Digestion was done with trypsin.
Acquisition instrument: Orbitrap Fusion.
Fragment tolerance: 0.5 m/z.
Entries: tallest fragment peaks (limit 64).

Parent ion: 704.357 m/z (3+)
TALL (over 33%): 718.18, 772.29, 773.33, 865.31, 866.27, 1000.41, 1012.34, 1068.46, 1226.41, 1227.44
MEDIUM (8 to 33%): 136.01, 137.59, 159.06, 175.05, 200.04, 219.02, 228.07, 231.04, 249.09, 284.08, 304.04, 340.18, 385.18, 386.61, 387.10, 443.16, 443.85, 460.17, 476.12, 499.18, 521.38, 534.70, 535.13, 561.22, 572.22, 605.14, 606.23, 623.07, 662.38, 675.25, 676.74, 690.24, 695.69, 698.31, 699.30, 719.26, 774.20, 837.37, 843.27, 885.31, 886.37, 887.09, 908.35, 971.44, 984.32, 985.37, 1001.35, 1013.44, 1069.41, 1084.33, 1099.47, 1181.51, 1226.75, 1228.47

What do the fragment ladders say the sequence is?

The precursor appears at m/z 704.357 with charge 3+; its neutral mass is 2110.049 Da.

y-ion series, C-terminus onward, starting at 19.018 (water plus a proton):
y1 175.05: +156.03 = R
y2 304.04: +128.99 = E
y4 561.22: +257.18 = a gap (could be A + W, or C(+57.02) + P, or E + K/Q, or R + T, in either order)
y5 675.25: +114.03 = N
y6 772.29: +97.04 = P
y7 885.31: +113.02 = L/I
y8 1000.41: +115.10 = D
y9 1099.47: +99.06 = V
Subtract the last y ion from the whole peptide (MH+): 1011.59 = a gap, left open

The b series is read from the N-terminus and starts from a proton (1.007):
b(n) 476.12: +475.11 = a gap, left open
b(n) 605.14: +129.02 = E
b(n) 718.18: +113.04 = L/I
b(n) 865.31: +147.13 = F
b(n) 1012.34: +147.03 = F
b(n) 1226.41: +214.07 = a gap (could be D + V, or L/I + T, in either order)

From these steps alone: <gap 475.11>ELFFVDLPN<gap 257.18>ER. Each L may be isoleucine.

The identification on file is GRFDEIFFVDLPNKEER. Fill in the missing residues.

475.11: GRFD, 475.218 by calculation
257.18: KE, 257.138 by calculation
The whole peptide comes to 2110.048 Da, against 2110.049 measured.

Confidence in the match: 99%
Marked peaks: 175.05 y1; 304.04 y2; 386.61 y6^2+; 443.16 y7^2+; 476.12 b4; 561.22 y4; 605.14 b5; 675.25 y5; 690.24 a6; 698.31 p-H2O^3+; 718.18 b6; 719.26 b6 13C; 772.29 y6; 773.33 y6 13C; 865.31 b7; 866.27 b7 13C; 885.31 y7; 886.37 y7 13C; 1000.41 y8; 1001.35 y8 13C; 1012.34 b8; 1013.44 b8 13C; 1099.47 y9; 1226.41 b10